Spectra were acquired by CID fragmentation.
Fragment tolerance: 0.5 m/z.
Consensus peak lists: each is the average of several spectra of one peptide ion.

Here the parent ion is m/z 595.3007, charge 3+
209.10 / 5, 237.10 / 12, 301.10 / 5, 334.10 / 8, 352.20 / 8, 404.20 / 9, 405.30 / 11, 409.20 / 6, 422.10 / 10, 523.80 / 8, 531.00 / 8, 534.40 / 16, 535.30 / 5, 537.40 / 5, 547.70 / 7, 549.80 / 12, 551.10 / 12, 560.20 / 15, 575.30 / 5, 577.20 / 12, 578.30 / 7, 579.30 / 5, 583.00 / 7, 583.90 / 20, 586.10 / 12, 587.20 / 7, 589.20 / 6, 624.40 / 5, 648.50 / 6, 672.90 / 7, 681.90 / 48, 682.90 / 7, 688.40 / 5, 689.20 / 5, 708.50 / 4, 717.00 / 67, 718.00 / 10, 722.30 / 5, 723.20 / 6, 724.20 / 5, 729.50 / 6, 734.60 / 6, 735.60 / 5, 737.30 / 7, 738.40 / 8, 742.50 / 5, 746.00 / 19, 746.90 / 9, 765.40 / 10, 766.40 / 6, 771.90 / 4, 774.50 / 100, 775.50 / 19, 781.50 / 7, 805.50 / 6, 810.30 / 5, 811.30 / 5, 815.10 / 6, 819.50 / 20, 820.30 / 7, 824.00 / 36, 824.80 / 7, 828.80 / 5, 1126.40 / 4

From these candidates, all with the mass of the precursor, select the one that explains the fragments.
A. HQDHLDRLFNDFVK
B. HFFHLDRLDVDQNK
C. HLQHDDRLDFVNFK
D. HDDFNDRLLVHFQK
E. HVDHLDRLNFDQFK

Choice E, HVDHLDRLNFDQFK.

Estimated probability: 99%
Marked peaks:
y12++: 774.50
y11++: 717.00
b11++: 681.90
y13++: 824.00
b13++: 819.50
b12++: 746.00
y8++: 534.40
b9++: 551.10
b2: 237.10
y13+++: 549.80
y3: 422.10
y12-H2O++: 765.40
y3-H2O: 404.20
b3: 352.20
b3-H2O: 334.10
y10++: 648.50
a2: 209.10
b10++: 624.40